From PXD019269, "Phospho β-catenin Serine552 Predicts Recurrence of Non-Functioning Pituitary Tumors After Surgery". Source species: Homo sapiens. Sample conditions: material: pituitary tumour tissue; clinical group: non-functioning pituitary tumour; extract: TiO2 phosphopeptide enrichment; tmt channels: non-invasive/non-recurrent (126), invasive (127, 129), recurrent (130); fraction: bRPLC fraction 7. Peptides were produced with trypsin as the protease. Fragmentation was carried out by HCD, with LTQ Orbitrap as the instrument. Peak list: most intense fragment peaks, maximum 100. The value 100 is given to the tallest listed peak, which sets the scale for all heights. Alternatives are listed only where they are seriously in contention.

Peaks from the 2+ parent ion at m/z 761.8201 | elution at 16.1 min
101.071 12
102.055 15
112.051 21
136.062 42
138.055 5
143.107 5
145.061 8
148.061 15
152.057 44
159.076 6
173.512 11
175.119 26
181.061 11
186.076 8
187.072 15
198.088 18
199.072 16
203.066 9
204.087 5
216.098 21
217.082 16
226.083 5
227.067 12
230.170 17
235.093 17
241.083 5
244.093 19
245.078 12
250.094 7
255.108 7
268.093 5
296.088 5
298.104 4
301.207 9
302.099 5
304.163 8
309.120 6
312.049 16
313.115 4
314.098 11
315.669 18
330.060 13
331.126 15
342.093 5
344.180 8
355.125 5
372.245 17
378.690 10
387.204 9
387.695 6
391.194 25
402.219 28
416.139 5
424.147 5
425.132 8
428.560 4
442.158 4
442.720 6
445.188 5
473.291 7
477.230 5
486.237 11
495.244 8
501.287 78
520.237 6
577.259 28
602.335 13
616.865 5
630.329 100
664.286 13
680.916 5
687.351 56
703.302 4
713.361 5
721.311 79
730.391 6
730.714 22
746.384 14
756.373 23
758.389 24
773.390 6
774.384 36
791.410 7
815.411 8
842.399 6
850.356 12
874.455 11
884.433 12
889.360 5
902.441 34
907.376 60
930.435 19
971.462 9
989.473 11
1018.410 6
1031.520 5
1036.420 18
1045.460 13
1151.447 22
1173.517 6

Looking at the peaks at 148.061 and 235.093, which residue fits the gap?
It works out to 87.032, which fits serine (S) (residue mass 87.032).

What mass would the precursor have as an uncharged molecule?
Neutral mass: 1521.626 Da; formula: (m/z − 1.00728) × 2.

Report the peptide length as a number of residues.
12 residues.

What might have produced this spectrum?
  [TMT6plex]-AAEEQGDDQDSE	firm

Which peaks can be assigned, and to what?
148.061  y1
235.093  y2
301.207  b1
372.245  b2
501.287  b3
630.329  b4
758.389  b5
815.411  b6
930.435  b7
1045.460  b8
1173.517  b9
217.082  y2-18
473.291  a3
602.335  a4
730.391  a5
902.441  a7
313.115  QDS-18 internal
331.126  QDS internal
416.139  QGDD internal
101.071  imm(Q)
102.055  imm(E)
230.170  tag ion

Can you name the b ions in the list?
b1, b2, b3, b4, b5, b6, b7, b8 and b9.

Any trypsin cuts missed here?
Count: 0.

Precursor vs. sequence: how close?
The calculated m/z comes out at 761.8208, for an error of -0.9 ppm.

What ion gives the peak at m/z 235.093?
It is y2 at m/z 235.093: the last 2 residues (SE), charge 1+.